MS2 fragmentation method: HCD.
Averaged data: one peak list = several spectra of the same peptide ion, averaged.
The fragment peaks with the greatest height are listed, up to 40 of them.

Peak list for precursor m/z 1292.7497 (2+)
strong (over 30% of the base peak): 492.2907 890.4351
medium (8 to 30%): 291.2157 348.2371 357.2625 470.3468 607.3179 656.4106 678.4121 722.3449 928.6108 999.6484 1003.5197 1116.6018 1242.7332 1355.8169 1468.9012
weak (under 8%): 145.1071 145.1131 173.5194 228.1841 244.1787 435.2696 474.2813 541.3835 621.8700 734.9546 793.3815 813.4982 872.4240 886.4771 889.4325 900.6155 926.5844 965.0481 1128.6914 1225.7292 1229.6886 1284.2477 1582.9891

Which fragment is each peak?
145.1071 cleaved tag
244.1787 b1
291.2157 y1
348.2371 y2
357.2625 b2
435.2696 y3
470.3468 b3
474.2813 y4-H2O
492.2907 y4
541.3835 b4
607.3179 y5
656.4106 b5
678.4121 b10 2+
722.3449 y6
734.9546 b11 2+
793.3815 y7
872.4240 y8-H2O
890.4351 y8
900.6155 a6
928.6108 b6
965.0481 y16 2+
999.6484 b7
1003.5197 y9
1116.6018 y10
1128.6914 b8
1229.6886 y11
1242.7332 b9
1284.2477 prec-NH3 2+
1355.8169 b10
1468.9012 b11

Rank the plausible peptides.
[+144.1021]-VILADK[+144.1021]AENLIIIPADDGSGK[+144.1021] [confident, 99%]